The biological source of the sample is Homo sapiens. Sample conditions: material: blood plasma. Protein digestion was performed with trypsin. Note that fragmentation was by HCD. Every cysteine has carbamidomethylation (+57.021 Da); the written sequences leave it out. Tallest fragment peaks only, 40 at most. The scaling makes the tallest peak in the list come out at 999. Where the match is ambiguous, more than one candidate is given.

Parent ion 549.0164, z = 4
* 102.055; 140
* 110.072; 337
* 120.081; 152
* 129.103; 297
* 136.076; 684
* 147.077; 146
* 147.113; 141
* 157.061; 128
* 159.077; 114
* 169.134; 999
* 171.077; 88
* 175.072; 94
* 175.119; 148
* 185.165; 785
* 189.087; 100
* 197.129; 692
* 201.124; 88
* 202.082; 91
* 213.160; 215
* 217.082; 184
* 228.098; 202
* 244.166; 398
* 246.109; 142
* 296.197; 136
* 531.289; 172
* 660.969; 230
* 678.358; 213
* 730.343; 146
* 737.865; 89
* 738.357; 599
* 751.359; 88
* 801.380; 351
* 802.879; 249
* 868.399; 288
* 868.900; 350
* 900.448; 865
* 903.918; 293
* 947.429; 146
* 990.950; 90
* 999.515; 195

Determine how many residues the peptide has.
Number of residues: 19.

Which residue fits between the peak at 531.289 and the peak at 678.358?
gap=147.069; residue=phenylalanine (F); residue mass=147.068

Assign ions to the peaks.
175.12 (y1), 531.29 (y5), 678.36 (y6), 738.36 (y12 2+), 802.88 (y13 2+), 868.40 (y14 2+), 903.92 (y15 2+), 947.43 (y16 2+), 990.95 (y17 2+), 660.97 (y17 3+), 213.16 (b2), 185.17 (a2), 147.08 (internal-SS-CO), 157.06 (internal-SS-H2O), 159.08 (internal-SA), 175.07 (internal-SS), 228.10 (internal-SSA-H2O), 246.11 (internal-SSA), 102.06 (imm(E)), 110.07 (imm(H)), 120.08 (imm(F)), 136.08 (imm(Y)), 868.90 (y14 2+ isotope)

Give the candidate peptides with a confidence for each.
IVSSAMEPDREYHFGQ(deam)AVR (confidence 0.99)

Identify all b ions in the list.
b2.